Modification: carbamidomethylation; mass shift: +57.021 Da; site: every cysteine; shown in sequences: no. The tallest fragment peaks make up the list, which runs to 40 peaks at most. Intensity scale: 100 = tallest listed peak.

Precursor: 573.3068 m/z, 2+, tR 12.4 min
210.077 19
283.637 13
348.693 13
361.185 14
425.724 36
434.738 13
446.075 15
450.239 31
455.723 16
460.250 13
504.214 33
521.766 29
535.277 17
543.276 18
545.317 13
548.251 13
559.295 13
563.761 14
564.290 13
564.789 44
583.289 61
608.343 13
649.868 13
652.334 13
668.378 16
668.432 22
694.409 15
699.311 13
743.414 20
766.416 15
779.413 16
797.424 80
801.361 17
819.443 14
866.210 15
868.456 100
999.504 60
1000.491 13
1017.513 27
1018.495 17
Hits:
- (ac)-RQQQLTAMK (65%)
Observed mass: 1144.599 Da
Peak assignments:
210.077 19 ?
283.637 13 b4-17^2
348.693 13 b5^2
361.185 14 ?
425.724 36 b7-18^2
434.738 13 b7^2
446.075 15 ?
450.239 31 y4
455.723 16 ?
460.250 13 ?
504.214 33 ?
521.766 29 ?
535.277 17 ?
543.276 18 ?
545.317 13 y5-18
548.251 13 ?
559.295 13 ?
563.761 14 ?
564.290 13 ?
564.789 44 prec-17^2
583.289 61 b4
608.343 13 ?
649.868 13 ?
652.334 13 ?
668.378 16 ?
668.432 22 ?
694.409 15 ?
699.311 13 ?
743.414 20 ?
766.416 15 ?
779.413 16 b6-18
797.424 80 b6
801.361 17 ?
819.443 14 y7
866.210 15 ?
868.456 100 b7
999.504 60 b8
1000.491 13 ?
1017.513 27 ?
1018.495 17 ?

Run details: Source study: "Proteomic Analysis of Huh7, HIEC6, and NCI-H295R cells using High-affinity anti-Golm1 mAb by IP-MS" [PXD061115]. The biological source of the sample is Homo sapiens. Recorded for this sample: strain: HIEC-6; treatment: anti-Golm1 (GP73) antibody pull-down; extract: immunoprecipitation. Protein cleavage by trypsin. Source instrument: Bruker Daltonics timsTOF series.